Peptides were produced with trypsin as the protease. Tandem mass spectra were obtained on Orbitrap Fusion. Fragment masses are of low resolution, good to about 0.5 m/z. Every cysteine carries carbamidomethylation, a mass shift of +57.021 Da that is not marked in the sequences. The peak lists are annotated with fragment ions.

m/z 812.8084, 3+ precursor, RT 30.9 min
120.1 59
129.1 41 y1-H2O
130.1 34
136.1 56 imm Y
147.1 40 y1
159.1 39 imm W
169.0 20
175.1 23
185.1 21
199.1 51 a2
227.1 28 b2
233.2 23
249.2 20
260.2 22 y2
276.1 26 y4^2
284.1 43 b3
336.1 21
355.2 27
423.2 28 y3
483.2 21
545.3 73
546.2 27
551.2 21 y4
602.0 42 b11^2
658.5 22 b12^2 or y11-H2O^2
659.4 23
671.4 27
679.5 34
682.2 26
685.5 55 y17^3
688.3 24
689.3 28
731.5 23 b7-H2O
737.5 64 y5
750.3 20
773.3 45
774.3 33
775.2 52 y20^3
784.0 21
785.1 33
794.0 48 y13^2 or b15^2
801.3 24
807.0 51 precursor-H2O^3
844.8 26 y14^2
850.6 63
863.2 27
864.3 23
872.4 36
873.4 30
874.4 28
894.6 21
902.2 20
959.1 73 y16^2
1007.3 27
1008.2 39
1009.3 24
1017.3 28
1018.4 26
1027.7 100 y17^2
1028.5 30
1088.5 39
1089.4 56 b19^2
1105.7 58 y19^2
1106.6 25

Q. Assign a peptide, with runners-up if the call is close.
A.
- LLGVHTQTRPVIISALWQYIK (prob. 99%)

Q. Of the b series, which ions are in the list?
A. b2, b3, b11 and b19.

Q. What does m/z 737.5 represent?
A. Identity of m/z 737.5: y5 - the last 5 residues (WQYIK), charge 1+.

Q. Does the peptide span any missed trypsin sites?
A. No.